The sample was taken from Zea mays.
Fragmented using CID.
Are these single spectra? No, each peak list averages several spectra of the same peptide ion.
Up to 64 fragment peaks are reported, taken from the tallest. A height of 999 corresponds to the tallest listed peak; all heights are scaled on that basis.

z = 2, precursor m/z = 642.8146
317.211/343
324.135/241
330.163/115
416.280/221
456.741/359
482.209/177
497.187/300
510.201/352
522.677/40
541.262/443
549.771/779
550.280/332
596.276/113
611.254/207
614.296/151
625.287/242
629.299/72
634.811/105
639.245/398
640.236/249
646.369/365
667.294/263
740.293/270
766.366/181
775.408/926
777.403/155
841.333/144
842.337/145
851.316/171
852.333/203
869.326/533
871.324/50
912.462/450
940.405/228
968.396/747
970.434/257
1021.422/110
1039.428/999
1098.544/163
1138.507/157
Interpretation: GEWHETEVAVK
Estimated probability: 0.99
Mods: none
Elemental formula: C57H85N15O19
Matched intensity: 84%
Order not shown by the fragments: none
Interpreted peaks:
- y3, 317.211
- y4, 416.280
- y6, 646.369
- y7, 775.408
- y8, 912.462
- y8²⁺, 456.741
- y9, 1098.544
- y9²⁺, 549.771
- y10²⁺, 614.296
- b4, 510.201
- b5, 639.245
- b6, 740.293
- b7, 869.326
- b8, 968.396
- b9, 1039.428
- b10, 1138.507
- y9-NH3²⁺, 541.262
- b7-H2O, 851.316
- b9-H2O, 1021.422
- a4, 482.209
- a5, 611.254
- a7, 841.333
- a8, 940.405
- int WH, 324.135
- int TEV, 330.163
- int HETE, 497.187
- y9²⁺ 13C, 550.280
- a7 13C, 842.337